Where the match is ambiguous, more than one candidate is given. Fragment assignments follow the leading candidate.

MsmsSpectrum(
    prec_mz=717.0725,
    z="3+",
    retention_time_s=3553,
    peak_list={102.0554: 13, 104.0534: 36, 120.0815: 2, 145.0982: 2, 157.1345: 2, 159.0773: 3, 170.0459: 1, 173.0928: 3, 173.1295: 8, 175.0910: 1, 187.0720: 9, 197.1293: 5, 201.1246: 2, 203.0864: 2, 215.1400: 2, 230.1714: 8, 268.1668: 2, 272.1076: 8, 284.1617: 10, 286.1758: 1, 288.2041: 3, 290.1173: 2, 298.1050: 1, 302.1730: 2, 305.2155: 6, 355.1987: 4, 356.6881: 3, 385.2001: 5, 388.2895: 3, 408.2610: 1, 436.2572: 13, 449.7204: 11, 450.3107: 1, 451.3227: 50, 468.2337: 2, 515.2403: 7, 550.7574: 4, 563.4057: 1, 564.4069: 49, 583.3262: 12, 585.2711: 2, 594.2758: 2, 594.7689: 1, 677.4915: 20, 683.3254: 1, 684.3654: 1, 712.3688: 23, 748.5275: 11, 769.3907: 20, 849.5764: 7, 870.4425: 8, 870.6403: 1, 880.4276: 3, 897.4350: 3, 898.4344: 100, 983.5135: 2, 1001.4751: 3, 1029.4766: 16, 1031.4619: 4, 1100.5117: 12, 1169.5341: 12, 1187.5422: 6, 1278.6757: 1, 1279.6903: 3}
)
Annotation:
* 102.0554 = E immonium
* 104.0534 = M immonium
* 120.0815 = F immonium
* 145.0982 = internal TA-CO
* 159.0773 = internal AS
* 173.0928 = internal TA
* 173.1295 = internal SL-CO
* 175.0910 = internal MA-CO
* 187.0720 = internal EG
* 197.1293 = internal LT-H2O
* 201.1246 = internal SL
* 203.0864 = internal MA
* 215.1400 = internal LT
* 268.1668 = internal LTA-H2O
* 272.1076 = internal MAS-H2O
* 284.1617 = internal SLT-H2O
* 286.1758 = internal LTA
* 290.1173 = internal MAS
* 302.1730 = internal SLT
* 305.2155 = intact tag
* 408.2610 = a1
* 436.2572 = b1
* 451.3227 = y1
* 564.4069 = y2
* 583.3262 = b2
* 677.4915 = y3
* 712.3688 = b3
* 748.5275 = y4
* 769.3907 = b4
* 849.5764 = y5
* 870.4425 = a5
* 880.4276 = b5-H2O
* 898.4344 = b5
* 1001.4751 = a6
* 1029.4766 = b6
* 1100.5117 = b7
* 1169.5341 = b8-H2O
* 1187.5422 = b8
Suggested sequence: [TMTpro]-MFEGEMASLTAILK[TMTpro]
Confidence in the match: 99%
PTMs: a TMTpro tag on the N-terminus and a TMTpro tag on K14; Elemental formula: C84[13C]14H163N17[15N]4O27S2; Intensity explained: 86%; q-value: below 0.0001; Organism: Mus musculus; Neutral mass: 2148.196 Da

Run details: The sample analysed here came from Mus musculus. Experimental condition: material: medial prefrontal cortex. Digestion protease: trypsin. Source instrument: Orbitrap Fusion Lumos.